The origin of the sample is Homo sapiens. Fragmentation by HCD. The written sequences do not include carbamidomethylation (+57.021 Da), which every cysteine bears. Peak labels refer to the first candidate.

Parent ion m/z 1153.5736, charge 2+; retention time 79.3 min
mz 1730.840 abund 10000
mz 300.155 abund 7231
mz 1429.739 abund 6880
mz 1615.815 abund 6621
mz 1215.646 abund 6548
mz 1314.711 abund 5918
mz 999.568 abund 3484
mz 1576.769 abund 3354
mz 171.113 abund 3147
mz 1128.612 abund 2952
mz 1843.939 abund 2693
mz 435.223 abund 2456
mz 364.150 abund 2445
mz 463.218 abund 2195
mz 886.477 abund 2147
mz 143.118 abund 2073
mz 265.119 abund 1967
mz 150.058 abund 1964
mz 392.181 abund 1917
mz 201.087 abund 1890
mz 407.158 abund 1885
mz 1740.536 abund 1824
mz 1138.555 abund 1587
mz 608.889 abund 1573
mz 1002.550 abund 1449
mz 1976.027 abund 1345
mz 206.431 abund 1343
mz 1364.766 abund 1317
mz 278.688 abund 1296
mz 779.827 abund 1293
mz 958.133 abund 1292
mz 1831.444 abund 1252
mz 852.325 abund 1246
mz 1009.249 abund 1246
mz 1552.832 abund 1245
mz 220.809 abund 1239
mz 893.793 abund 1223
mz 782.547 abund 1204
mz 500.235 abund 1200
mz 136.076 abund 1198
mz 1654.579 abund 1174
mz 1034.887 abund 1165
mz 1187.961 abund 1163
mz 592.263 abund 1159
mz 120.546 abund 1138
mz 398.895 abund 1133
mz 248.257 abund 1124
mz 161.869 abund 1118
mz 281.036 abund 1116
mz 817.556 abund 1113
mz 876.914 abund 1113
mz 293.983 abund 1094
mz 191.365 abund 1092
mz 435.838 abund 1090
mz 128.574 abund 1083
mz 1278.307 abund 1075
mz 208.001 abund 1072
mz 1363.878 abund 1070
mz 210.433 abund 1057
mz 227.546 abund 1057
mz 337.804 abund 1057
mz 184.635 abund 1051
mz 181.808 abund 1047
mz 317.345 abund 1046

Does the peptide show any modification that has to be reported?
The answer is no.

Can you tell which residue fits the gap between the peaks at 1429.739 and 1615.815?
The difference is 186.076, which corresponds to tryptophan (W), residue mass 186.079.

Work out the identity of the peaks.
136.076 (imm(Y)) | 143.118 (a2) | 150.058 (y1) | 171.113 (b2) | 201.087 (int AE) | 300.155 (b3) | 364.150 (int AEY) | 392.181 (int YLD) | 407.158 (y3) | 435.223 (a4) | 463.218 (b4) | 886.477 (y7) | 999.568 (y8) | 1128.612 (y9) | 1215.646 (y10) | 1314.711 (y11) | 1429.739 (y12) | 1576.769 (b13) | 1615.815 (y13) | 1730.840 (y14) | 1843.939 (y15)

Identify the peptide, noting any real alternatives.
{"VAEYLDWDVSELRPILQEM": "99%"}

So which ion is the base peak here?
The ion at m/z 1730.840 is y14, corresponding to the last 14 residues (DWDVSELRPILQEM), charge 1+.

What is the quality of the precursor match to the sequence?
The m/z should be 1153.5723 in theory, so the error is +1.1 ppm.